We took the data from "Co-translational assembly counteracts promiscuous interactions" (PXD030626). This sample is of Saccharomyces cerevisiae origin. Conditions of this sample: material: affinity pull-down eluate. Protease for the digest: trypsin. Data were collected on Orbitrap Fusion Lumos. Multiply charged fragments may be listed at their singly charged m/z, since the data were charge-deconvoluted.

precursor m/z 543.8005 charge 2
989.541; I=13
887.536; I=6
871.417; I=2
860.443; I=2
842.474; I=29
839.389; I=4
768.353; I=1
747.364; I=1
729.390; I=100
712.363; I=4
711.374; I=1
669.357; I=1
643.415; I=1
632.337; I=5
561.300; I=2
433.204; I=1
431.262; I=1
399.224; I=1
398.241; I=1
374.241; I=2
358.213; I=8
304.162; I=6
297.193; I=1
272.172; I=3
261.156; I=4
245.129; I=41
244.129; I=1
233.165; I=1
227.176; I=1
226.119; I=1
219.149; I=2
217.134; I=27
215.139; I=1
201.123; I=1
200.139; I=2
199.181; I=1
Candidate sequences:
- PFLPAKEER (0.99)
PTMs: none; Formula: C50H79N13O14; Calculated mass: 1085.5869 Da; Error: -0.5 ppm; Share of listed intensity explained: 85%; Bond coverage: 7 of 8; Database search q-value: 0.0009; Source protein: Nucleoporin NUP159 (NUP159, P40477); Protein positions: 913-921; Order not shown by the fragments: E8-R9
Peak annotations: 200.139 (internal AK), 217.134 (a2), 245.129 (b2), 297.193 (internal PAK), 304.162 (y2), 358.213 (b3), 433.204 (y3), 561.300 (y4), 632.337 (y5), 711.374 (y6-H2O), 712.363 (y6-NH3), 729.390 (y6), 842.474 (y7), 989.541 (y8)